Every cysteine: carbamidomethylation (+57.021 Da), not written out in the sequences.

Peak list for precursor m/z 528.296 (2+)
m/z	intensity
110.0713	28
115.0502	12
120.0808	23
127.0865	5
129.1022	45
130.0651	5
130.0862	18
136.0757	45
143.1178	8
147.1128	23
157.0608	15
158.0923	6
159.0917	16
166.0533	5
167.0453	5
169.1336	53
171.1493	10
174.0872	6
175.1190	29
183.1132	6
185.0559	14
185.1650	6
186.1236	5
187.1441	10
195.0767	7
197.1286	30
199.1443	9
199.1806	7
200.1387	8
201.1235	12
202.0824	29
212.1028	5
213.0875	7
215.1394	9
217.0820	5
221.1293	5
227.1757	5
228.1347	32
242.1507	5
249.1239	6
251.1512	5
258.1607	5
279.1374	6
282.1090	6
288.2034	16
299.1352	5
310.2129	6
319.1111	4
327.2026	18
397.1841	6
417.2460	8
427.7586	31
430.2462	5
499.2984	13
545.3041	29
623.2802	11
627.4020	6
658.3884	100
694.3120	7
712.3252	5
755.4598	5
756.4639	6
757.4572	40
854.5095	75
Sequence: SNPVLQELR, high, 99%
Formula: C45H78N14O15; Matched intensity: 40%; Backbone bonds with an ion: 7 of 8; From protein: Putative heme d1 biosynthesis radical SAM protein NirJ2 (nirJ2, A0A857DJK3)
Peak assignments:
158.0923,y1-NH3+
174.0872,a2+
175.1190,y1+
185.0559,b2-NH3+
202.0824,b2+
282.1090,b3-NH3+
288.2034,y2+
299.1352,b3+
310.2129,PVL internal
417.2460,y3+
427.7586,y7++
545.3041,y4+
658.3884,y5+
757.4572,y6+
854.5095,y7+

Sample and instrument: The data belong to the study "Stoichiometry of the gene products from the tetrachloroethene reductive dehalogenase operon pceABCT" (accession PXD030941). Sample from Dehalobacter restrictus. Cleavage enzyme: trypsin. Run on Orbitrap Exploris 480, fragmented with HCD.